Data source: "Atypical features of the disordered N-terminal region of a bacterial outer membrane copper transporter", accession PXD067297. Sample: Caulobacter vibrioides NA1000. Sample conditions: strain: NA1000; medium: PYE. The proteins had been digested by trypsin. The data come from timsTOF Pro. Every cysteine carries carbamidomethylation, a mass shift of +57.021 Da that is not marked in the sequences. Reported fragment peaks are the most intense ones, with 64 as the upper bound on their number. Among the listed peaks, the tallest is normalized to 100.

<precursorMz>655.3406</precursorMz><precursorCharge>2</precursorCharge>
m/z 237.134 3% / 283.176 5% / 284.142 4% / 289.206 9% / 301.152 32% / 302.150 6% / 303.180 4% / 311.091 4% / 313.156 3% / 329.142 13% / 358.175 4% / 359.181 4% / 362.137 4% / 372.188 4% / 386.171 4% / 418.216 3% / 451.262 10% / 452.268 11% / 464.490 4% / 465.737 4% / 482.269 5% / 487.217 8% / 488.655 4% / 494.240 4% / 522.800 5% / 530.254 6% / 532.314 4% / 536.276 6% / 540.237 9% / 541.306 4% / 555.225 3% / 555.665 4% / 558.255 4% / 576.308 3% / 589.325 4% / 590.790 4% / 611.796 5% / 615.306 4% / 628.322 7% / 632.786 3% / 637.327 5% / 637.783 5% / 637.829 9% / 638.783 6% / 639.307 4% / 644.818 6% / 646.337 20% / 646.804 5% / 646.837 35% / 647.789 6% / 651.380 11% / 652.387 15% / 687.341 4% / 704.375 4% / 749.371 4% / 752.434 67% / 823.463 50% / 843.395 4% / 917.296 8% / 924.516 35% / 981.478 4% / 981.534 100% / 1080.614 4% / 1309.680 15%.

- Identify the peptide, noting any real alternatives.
  N(deam)GGVGTATSLYIR
Posterior probability: 95%

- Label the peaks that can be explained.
  451.262  y3+
651.380  y5+
752.434  y6+
823.463  y7+
924.516  y8+
981.534  y9+
1080.614  y10+
329.142  b4+
386.171  b5+
487.217  b6+
558.255  b7+
482.269  y9-H2O++
589.325  y12-NH3++
540.237  b7-H2O+
301.152  a4+
358.175  a5+
530.254  a7+
646.337  precursor-H2O++
646.837  precursor-NH3++
1309.680  precursor+

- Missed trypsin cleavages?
  Zero missed sites.

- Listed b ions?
  b4, b5, b6 and b7.